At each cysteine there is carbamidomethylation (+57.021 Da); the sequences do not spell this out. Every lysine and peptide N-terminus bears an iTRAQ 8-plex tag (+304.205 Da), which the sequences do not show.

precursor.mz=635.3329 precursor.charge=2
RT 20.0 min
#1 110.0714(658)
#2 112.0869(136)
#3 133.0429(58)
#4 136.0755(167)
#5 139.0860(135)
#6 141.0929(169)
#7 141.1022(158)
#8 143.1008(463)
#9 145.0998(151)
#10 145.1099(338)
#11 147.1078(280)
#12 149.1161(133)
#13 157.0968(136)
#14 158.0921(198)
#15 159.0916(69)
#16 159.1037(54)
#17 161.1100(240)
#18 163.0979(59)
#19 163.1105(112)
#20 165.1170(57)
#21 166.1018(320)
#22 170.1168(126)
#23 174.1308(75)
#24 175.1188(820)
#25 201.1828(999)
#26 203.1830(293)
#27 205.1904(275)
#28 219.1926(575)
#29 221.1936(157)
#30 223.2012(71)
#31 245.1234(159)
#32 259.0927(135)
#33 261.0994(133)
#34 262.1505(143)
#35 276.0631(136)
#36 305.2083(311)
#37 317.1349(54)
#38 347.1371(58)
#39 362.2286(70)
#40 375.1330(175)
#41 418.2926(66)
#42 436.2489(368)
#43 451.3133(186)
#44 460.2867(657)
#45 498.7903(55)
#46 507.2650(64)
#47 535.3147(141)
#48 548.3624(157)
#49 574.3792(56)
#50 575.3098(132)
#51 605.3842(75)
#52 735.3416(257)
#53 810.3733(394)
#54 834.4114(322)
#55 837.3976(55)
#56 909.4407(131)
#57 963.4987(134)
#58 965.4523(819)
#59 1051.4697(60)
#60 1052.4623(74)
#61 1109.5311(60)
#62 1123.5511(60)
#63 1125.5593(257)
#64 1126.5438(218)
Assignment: MVCDVVSR (firm, 99%)
Modified residues: only the fixed ones; Molecular formula: C45[13C]7H92N15[15N]O16S2; Monoisotopic mass: 1268.6524 Da; Matched intensity: 32%; Bond coverage: 7 of 7; Measured neutral mass: 1268.651 Da; Order taken from the database: none
Labelled peaks:
175.1188 y1
262.1505 y2
460.2867 y4
575.3098 y5
735.3416 y6
834.4114 y7
436.2489 b1
535.3147 b2
810.3733 b4
909.4407 b5
158.0921 y1-NH3
245.1234 y2-NH3
375.1330 internal VCD
112.0869 Imm-R-NH3
133.0429 Imm-C(cam)
305.2083 whole tag

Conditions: The digest was prepared with trypsin. The peptides were measured on Q Exactive.